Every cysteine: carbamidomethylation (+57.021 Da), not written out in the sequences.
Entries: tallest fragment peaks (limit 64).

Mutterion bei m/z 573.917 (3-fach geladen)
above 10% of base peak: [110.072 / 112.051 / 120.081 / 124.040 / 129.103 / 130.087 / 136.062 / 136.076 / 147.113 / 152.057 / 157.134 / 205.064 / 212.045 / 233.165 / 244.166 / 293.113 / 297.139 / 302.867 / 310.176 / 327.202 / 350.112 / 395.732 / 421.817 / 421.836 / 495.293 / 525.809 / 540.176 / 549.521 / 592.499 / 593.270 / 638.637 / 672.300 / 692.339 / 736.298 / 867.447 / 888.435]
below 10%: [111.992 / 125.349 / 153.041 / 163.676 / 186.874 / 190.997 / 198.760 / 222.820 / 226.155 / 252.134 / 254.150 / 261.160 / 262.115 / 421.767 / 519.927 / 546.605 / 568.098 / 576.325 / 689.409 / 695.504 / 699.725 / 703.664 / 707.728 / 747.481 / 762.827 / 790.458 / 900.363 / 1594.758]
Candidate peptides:
1. GM(+15.99)YDGPVYEVPAT(+79.97)PK, confident
Calculated mass: 1718.7263 Da
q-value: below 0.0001
From protein: Dihydropyrimidinase-related protein 1 (CRMP1, Q14194)
Position in protein: 497-511
Observed mass: 1718.729 Da
Order not fixed by the main ion series: G1-M2, Y3-G5, P6-V7, Y8-E9, P11-T13
Identified fragments: 129.103 is y1-H2O | 130.087 is y1-NH3 | 136.076 is imm Y | 147.113 is y1 | 205.064 is b2 | 226.155 is y2-H2O | 244.166 is y2 | 254.150 is GPV internal | 297.139 is y5++ | 327.202 is y3-H3PO4 | 350.112 is PAT(+79.97) internal | 495.293 is y5-H3PO4 | 540.176 is b5 | 593.270 is y5 | 672.300 is b7-CH4SO | 692.339 is y6 | 736.298 is b7

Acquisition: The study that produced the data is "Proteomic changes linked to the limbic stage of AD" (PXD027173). Origin (species): Homo sapiens. The digesting enzyme was trypsin. Recorded with HCD fragmentation (instrument: Q Exactive HF).